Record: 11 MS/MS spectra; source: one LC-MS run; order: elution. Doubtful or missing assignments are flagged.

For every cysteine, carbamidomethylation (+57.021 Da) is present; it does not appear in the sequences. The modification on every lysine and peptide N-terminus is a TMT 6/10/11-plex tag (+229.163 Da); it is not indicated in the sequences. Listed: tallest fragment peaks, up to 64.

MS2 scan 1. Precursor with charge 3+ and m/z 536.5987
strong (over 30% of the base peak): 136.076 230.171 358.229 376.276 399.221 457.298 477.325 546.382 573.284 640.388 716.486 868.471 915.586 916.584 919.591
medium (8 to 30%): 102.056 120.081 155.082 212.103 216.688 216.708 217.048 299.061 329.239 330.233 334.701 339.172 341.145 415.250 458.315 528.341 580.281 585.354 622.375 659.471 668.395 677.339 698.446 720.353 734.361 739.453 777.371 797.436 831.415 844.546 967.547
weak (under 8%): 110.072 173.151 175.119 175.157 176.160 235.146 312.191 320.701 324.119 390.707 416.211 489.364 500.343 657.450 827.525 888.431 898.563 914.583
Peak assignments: y1 175.119, y5 580.281, y6 677.339, y6^2+ 339.172, y7 734.361, y8 831.415, y8^2+ 416.211, y9 888.431, b5 573.284, b6 720.353, b7 777.371, Imm-F 120.081, intact tag 230.171
Proposed peptides:
#1 GGGGN(deam)FGPGPGSNFR | 95%

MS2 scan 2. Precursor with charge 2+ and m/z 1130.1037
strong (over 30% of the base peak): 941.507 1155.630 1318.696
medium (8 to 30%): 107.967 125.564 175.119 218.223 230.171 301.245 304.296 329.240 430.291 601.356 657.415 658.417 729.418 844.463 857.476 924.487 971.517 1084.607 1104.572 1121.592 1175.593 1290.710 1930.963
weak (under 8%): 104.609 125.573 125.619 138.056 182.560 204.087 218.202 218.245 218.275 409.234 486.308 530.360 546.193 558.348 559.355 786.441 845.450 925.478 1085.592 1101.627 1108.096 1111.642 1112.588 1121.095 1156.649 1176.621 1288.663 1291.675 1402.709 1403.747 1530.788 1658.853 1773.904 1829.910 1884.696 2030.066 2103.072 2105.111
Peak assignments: y1 175.119, y4 486.308, y8 844.463, y9 941.507, y10 1104.572, y11 1175.593, y13 1402.709, y15 1530.788, y16 1658.853, y18 1829.910, y19 1930.963, b1 329.240, b2 430.291, b4 601.356, b5 729.418, b6 786.441, b7 857.476, b8 971.517, b9 1084.607, b10 1155.630, b11 1318.696, b16 1773.904, y9-17 924.487, a1 301.245, a11 1290.710, precursor-18^2+ 1121.095, precursor-17^2+ 1121.592, intact tag 230.171
Proposed peptides:
#1 VTGNQGANIAYPP(ox)GSTPTIR | 70%

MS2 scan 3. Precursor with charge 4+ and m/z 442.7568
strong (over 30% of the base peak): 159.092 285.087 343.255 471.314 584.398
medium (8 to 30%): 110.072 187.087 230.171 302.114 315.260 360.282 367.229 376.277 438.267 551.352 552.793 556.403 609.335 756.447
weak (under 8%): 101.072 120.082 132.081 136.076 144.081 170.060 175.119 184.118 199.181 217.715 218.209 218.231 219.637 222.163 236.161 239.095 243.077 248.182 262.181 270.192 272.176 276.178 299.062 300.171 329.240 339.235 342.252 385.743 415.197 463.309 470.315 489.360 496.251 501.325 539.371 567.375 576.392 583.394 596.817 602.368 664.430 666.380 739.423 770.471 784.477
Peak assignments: y1 376.277, y2 463.309, y3 576.392, y6^2+ 496.251, y7^2+ 552.793, y8^2+ 609.335, b1 367.229, b1^2+ 184.118, b2 438.267, b2^2+ 219.637, b3 551.352, b3^2+ 276.178, b4 664.430, b8^2+ 596.817, a1 339.235, Imm-H 110.072, Imm-Y 136.076, intact tag 230.171
Proposed peptides:
#1 HALIIYDDLSK with a sodium ion in place of a proton (+21.982 Da) (unlocalised) | 90%

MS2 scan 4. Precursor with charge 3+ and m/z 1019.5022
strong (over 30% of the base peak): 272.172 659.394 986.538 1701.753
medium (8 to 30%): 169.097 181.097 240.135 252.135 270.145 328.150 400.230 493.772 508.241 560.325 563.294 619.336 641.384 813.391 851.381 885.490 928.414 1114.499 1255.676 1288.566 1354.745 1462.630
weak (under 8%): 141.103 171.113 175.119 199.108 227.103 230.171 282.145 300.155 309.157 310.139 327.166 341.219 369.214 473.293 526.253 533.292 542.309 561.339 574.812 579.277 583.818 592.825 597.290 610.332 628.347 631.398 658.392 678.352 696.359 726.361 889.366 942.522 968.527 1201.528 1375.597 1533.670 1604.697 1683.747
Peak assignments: y1 175.119, y2 272.172, y3 400.230, y4 563.294, y5 726.361, y6 813.391, y7 928.414, y8 1114.499, y9 1201.528, y10 1288.566, y11 1375.597, y12 1462.630, y13 1533.670, y14 1604.697, y15 1701.753, y15^2+ 851.381, b3 473.293, b4 560.325, b5 659.394, b7 885.490, b8 986.538, b11 1255.676, b12 1354.745, y15-18 1683.747, b4-18 542.309, b5-18 641.384, b8-18 968.527, a5 631.398, int(PA-28) 141.103, int(PA) 169.097, int(AV) 171.113, int(TP-18) 181.097, int(TP) 199.108, int(PE) 227.103, int(PAA) 240.135, int(PTA-18) 252.135, int(PTA) 270.145, int(TPT-18) 282.145, int(TPT) 300.155, int(PET-18) 310.139, int(PAAS) 327.166, int(PET) 328.150, int(PTAV) 369.214, int(PETPT) 526.253, int(PETPTA) 597.290, intact tag 230.171
Proposed peptides:
#1 AATSVPETPTAVPAASSSSWDSYYQPR via the M+1 peak | 99%

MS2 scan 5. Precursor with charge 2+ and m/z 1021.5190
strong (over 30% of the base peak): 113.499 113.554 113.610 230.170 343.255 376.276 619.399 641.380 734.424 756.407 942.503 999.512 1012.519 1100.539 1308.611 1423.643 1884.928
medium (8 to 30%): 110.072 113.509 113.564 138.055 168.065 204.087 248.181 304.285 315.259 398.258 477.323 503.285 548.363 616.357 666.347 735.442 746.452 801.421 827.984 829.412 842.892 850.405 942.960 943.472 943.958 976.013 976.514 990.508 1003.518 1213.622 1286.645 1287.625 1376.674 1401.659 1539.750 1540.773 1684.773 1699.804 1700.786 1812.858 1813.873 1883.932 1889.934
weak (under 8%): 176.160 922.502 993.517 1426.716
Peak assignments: y1 376.276, y2 477.323, y3 548.363, y4 619.399, y5 734.424, y9 1100.539, y10 1213.622, y11 1376.674, y12 1539.750, b1 343.255, b2 503.285, b3 666.347, b4 829.412, b5 942.503, b6 999.512, b9 1308.611, b10 1423.643, a1 315.259, a4 801.421, precursor-18^2+ 1012.519, intact tag 230.170
Proposed peptides:
#1 LCYYIGATDDAATK with a sodium ion in place of a proton (+21.982 Da); the site is not settled | 90%

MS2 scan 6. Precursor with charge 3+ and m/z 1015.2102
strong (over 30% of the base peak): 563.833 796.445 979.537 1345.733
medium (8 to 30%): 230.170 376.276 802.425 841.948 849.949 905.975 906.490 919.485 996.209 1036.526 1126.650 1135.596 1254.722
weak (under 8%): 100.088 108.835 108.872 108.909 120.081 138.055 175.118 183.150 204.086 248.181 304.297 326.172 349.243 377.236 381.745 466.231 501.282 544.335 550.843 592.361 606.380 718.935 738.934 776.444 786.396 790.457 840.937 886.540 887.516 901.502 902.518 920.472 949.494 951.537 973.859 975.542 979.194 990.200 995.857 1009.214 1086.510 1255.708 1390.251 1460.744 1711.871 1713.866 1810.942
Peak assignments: -
Proposed peptides: unidentified

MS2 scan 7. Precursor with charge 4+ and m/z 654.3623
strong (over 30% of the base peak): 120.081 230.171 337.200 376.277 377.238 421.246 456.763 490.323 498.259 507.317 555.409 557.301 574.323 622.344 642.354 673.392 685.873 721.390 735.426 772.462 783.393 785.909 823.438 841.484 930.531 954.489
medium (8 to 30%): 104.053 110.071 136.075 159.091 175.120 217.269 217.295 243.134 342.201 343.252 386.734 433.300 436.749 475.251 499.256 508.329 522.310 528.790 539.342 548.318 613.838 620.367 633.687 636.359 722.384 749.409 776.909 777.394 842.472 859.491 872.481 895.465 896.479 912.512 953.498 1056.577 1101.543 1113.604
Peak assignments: y1 376.277, y2 507.317, y3 622.344, y4 735.426, y5 872.481, y5^2+ 436.749, y7 1056.577, y7^2+ 528.790, y8 1113.604, y8^2+ 557.301, y9^2+ 613.838, y10^2+ 642.354, y11^2+ 685.873, y12^2+ 721.390, y13^2+ 785.909, b2 475.251, b3 574.323, b4 673.392, b5 772.462, b6 859.491, b7 930.531, y13-18^2+ 776.909, y13-17^2+ 777.394, b6-18 841.484, b6-17 842.472, b7-18 912.512, int(LE) 243.134, Imm-M 104.053, Imm-H 110.071, intact tag 230.171
Proposed peptides:
#1 MNVVVSALEASGLGPSHLDMK via the M+1 peak | 99%

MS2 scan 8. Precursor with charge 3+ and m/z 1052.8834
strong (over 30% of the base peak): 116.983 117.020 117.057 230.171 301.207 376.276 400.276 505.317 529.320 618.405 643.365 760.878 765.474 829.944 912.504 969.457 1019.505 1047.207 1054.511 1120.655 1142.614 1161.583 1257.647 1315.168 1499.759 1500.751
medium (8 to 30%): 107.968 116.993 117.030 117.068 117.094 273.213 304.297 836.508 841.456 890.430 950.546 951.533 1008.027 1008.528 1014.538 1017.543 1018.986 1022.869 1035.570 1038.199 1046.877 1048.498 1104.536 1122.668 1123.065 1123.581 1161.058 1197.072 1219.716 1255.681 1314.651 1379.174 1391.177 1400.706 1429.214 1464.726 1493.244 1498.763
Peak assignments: -
Proposed peptides: unknown

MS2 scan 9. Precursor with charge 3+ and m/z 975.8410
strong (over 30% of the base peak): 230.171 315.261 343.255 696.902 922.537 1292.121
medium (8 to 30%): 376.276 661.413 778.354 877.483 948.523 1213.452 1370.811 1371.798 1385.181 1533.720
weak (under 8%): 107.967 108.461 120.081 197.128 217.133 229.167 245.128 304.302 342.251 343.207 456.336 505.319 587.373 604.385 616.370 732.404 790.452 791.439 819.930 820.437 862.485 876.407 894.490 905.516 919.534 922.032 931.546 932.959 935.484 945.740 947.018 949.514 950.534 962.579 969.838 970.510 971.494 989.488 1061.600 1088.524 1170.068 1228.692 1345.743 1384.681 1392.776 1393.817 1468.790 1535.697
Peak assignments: -
Proposed peptides: none found

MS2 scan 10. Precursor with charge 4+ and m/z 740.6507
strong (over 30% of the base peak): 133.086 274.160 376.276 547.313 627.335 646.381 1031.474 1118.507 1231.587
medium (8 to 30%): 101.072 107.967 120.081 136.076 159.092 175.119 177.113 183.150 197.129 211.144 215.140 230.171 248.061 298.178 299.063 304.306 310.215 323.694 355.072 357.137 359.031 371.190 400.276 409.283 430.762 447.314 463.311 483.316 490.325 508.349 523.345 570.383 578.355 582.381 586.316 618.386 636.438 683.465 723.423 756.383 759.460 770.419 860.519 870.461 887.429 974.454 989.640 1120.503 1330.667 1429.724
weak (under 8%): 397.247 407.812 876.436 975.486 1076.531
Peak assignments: y1 175.119, y5 627.335, y6 756.383, y7 887.429, y8 974.454, y9 1031.474, y10 1118.507, y11 1231.587, y12 1330.667, y13 1429.724, b2 400.276, b3 547.313, b4 646.381, b5 759.460, b6 860.519, b3-64 483.316, b4-64 582.381, a4 618.386, int(PI-28) 183.150, int(IT-18) 197.129, int(PI) 211.144, int(IT) 215.140, int(SPI) 298.178, int(PIV) 310.215, int(SPIV) 397.247, int(PIVV) 409.283, int(PIVVV) 508.349, Imm-F 120.081, intact tag 230.171
Proposed peptides:
#1 GLM(ox)VITGSESPIVVVLSGSMEPAFHR via the M+1 peak | 90%

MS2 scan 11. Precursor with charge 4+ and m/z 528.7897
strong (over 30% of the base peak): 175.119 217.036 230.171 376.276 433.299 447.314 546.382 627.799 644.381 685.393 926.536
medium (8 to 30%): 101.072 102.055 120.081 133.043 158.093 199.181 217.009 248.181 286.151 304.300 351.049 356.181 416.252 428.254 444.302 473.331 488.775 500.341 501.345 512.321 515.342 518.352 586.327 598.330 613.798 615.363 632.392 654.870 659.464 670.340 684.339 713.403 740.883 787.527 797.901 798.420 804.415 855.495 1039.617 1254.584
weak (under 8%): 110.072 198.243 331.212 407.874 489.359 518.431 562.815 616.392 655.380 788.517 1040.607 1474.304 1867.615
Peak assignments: y1 376.276, y2 447.314, y3 518.352, y4 632.392, y8^2+ 562.815, y9^2+ 598.330, y10^2+ 654.870, b2 444.302, b3 515.342, b4 644.381, b5 804.415, b9 1254.584, y3-18 500.341, y4-17 615.363, a4 616.392, Imm-E 102.055, Imm-C(cam) 133.043, intact tag 230.171
Proposed peptides:
#1 TIAECLADELINAAK, carrying a sodium ion in place of a proton (+21.982 Da) at an undetermined site | 90%

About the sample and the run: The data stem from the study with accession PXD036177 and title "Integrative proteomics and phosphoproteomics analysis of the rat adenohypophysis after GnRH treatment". The analysed material came from Rattus norvegicus. Sample conditions: material: adenohypophysis; multiplexed conditions: negative control and GnRH (gonadorelin) treated. Digestion enzyme: trypsin. MS instrument: Q Exactive HF | fragmentation: HCD.